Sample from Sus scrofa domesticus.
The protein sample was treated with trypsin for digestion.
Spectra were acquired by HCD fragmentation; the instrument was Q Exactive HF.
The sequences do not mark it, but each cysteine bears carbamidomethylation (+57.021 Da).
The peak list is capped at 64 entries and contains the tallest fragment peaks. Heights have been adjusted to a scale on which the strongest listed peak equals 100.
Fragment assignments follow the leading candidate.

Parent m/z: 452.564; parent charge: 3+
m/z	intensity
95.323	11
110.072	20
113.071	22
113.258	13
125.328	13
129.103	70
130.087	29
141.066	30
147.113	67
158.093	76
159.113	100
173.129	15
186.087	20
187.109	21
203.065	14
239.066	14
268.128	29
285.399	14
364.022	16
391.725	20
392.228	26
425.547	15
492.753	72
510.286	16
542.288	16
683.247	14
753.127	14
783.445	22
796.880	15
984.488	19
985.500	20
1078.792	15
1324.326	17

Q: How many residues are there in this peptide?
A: Residues: 13.

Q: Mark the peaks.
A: y1 at 147.113; y4 at 510.286; y7^2 at 391.725; y9^2 at 492.753; y10^2 at 542.288; b2 at 186.087; y1-18 at 129.103; y1-17 at 130.087; a2 at 158.093

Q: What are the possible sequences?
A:
1. NASVSDSGKYTVK - confident, 99%

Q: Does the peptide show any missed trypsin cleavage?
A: The missed-cleavage count is 1, with no cut after K9.

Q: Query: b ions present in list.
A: b2.

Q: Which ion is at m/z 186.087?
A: m/z 186.087 is identified as b2, representing the first 2 residues (NA), charge 1+.